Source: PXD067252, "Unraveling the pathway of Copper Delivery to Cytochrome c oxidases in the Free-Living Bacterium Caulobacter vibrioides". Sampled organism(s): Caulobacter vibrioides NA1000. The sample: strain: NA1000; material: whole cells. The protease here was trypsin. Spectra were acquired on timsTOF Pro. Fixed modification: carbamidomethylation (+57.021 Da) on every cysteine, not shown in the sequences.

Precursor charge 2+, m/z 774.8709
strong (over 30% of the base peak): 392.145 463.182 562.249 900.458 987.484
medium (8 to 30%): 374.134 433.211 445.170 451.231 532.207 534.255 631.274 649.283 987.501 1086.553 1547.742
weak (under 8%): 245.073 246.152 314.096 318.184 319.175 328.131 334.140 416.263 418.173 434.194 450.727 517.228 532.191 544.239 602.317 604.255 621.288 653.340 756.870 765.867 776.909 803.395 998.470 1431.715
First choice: EDFAVSPSNGEAVAR
Assignment confidence: 0.99
Other contenders: none in contention
Modified residues: none
Error: +3.6 ppm
Bonds covered: 9 of 14
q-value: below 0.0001
Protein's organism: Caulobacter vibrioides
Precursor neutral mass: 1547.727 Da
Residues whose order the peaks leave open: E1-D2, S8-N9, G10-E11, A12-V13, A14-R15
Ions assigned:
900.458,y9
987.484,y10
463.182,b4
392.145,b3
562.249,b5
1086.553,y11
534.255,a5
631.274,b6-H2O
374.134,b3-H2O
445.170,b4-H2O
649.283,b6
602.317,y6
544.239,b5-H2O
246.152,y2
803.395,y8
621.288,a6
318.184,FAV internal
765.867,p-H2O++
334.140,DFA internal
416.263,y4
245.073,b2
450.727,y9++